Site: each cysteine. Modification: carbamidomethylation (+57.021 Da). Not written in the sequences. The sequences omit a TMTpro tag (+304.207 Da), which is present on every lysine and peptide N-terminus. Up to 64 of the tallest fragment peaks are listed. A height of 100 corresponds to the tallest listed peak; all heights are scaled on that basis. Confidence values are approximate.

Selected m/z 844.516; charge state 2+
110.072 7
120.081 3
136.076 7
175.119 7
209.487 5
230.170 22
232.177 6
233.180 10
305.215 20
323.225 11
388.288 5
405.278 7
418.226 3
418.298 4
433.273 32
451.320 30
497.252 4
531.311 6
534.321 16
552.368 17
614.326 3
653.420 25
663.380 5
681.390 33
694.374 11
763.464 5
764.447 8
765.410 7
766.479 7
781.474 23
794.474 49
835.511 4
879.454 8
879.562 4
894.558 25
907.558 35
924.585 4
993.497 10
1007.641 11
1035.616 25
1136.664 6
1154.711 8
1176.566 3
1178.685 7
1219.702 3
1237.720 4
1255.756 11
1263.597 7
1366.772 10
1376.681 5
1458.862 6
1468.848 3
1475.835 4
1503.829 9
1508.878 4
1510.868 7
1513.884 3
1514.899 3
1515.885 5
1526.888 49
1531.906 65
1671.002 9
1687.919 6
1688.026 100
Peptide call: QTFLLQTTK
Certainty: 99%
Lower-ranked matches: none
Calculated monoisotopic mass: 1687.0166 Da
Share of listed intensity explained: 60%
From protein: Metastasis-associated protein MTA2 (MTA2, A0A9F5IYI6)
Residues the ladder does not order: none
Labelled peaks:
mz,ion
120.081,immonium F
305.215,tag ion
405.278,a1
433.273,b1
451.320,y1
534.321,b2
552.368,y2
653.420,y3
663.380,b3-H2O
681.390,b3
763.464,y4-H2O
764.447,y4-NH3
766.479,a4
781.474,y4
794.474,b4
835.511,precursor-H2O(2+)
879.562,a5
894.558,y5
907.558,b5
1007.641,y6
1035.616,b6
1136.664,b7
1154.711,y7
1219.702,b8-H2O
1237.720,b8
1255.756,y8
1688.026,precursor

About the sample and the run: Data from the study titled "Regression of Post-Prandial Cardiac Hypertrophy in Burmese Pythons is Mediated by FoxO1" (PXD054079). Species: Python bivittatus. The sample: material: heart ventricle tissue; mixed: pooled feeding timepoints (TMT multiplex). Digestion was done with trypsin. The mass spectrometer was Q Exactive HF-X. These are deconvoluted peaks, so an ion of higher charge, the precursor included, can appear at its 1+ m/z.